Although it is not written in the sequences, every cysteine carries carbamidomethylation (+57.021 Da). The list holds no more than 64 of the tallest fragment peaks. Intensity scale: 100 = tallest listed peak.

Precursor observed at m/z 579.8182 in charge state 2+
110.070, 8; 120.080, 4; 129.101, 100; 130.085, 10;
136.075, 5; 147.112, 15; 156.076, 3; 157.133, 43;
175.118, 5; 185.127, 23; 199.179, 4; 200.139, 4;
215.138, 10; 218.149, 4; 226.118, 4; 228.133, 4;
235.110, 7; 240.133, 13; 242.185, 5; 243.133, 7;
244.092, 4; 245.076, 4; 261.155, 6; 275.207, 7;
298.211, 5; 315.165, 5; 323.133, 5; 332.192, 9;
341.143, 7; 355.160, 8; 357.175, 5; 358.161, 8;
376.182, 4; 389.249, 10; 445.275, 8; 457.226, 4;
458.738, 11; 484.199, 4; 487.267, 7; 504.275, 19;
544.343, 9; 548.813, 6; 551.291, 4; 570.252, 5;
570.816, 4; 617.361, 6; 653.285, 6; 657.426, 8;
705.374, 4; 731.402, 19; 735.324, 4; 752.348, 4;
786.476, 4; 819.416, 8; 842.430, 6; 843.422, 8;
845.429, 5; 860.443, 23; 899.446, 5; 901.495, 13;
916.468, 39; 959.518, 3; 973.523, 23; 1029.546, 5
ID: EKDEIVINAK - 0.99
Molecular formula: C50H87N13O18
Error: -6.3 ppm
Matched intensity: 34%
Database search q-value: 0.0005
Protein match: Alpha-2-macroglobulin domain protein (Fjoh_0415, A5FMW7)
Neutral mass: 1157.622 Da
Residues whose order the peaks leave open: E1-K2
Peak annotations:
147.112: y1
218.149: y2
332.192: y3
445.275: y4
544.343: y5
657.426: y6
786.476: y7
901.495: y8
129.101: y1-H2O
130.085: y1-NH3
200.139: y2-H2O
315.165: y3-NH3
240.133: b2-H2O
355.160: b3-H2O
484.199: b4-H2O
570.816: p-H2O 2+

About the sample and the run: Sample: Flavobacterium johnsoniae UW101. Conditions of this sample: strain: UW101; material: soluble fraction; extract: SDS-PAGE gel bands, trypsin digest. Protein cleavage by trypsin. Instrument for these spectra: Orbitrap Fusion Lumos.